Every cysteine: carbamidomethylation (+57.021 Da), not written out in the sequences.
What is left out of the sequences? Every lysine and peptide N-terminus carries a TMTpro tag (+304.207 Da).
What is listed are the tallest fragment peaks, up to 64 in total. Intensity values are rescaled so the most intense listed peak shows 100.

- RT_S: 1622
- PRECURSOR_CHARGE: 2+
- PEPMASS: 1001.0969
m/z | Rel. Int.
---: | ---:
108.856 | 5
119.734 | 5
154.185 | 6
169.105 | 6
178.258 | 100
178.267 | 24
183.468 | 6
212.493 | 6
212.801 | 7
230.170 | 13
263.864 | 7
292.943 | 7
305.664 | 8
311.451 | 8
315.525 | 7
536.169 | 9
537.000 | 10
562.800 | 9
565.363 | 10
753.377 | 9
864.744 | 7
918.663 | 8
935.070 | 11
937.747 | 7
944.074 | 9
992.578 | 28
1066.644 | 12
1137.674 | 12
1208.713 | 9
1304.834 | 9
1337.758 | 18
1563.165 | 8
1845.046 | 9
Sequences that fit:
1. AEKEAAEVKN (near certain, 99%)
Monoisotopic mass: 2000.1724 Da; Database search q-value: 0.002; From protein: Mitochondrial proton/calcium exchanger protein (Letm1, Q9Z2I0); Organism: Mus musculus; Measured neutral mass: 2000.179 Da; Stretches of unproven order: A1-E4
Fragment ions:
* 565.363 = y2
* 935.070 = b9++
* 992.578 = prec-NH3++
* 1066.644 = b4
* 1137.674 = b5
* 1208.713 = b6
* 1337.758 = b7

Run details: Taxonomy: Mus musculus. Conditions of this sample: material: heart. Protein cleavage by trypsin. Mass spectrometer Orbitrap Fusion Lumos, fragmentation HCD.